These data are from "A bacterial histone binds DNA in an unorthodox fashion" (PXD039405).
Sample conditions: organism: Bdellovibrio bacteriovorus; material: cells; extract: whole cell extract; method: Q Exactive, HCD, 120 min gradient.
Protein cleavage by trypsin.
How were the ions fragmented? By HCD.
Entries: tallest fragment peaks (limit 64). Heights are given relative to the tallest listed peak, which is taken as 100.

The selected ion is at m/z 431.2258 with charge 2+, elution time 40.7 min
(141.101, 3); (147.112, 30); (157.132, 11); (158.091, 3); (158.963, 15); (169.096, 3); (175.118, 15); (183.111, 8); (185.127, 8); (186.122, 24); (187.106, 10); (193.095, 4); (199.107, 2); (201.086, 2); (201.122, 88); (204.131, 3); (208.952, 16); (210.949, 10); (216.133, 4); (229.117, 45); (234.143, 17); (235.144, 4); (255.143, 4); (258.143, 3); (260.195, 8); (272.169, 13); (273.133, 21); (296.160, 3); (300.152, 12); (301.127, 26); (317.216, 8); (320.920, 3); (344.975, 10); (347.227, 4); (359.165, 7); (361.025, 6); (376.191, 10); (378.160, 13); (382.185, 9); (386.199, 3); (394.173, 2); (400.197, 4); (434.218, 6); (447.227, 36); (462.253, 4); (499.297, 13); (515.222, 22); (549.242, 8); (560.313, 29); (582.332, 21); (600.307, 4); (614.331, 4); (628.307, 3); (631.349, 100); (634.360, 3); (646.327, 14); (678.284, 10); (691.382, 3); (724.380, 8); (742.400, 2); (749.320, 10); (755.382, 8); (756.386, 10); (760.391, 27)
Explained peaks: 147.112 -> y1; 234.143 -> y2; 347.227 -> y3; 462.253 -> y4; 724.380 -> y6; 301.127 -> b2; 400.197 -> b3; 515.222 -> b4; 628.307 -> b5; 216.133 -> y2-H2O; 382.185 -> b3-H2O; 273.133 -> a2; 600.307 -> a5; 235.144 -> y2 M+1
Proposed sequence: HYVDISK
Confidence in the match: 99%
Close rivals: none in contention
Modifications: none
Monoisotopic mass: 860.4392 Da
Error: -2.5 ppm
Bond coverage: 6 of 6
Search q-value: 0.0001
Protein: Sensory/regulatory protein RpfC (B9G79_04985, A0A1Z3N672)
Position in protein: 533-539
Precursor neutral mass: 860.437 Da
Probable second peptide in the scan: VEALANSR, 2+, precursor 430.23. Ions: 175.118 -> y1; 229.117 -> b2; 300.152 -> b3; 376.191 -> y3; 447.227 -> y4; 560.313 -> y5; 631.349 -> y6; 760.391 -> y7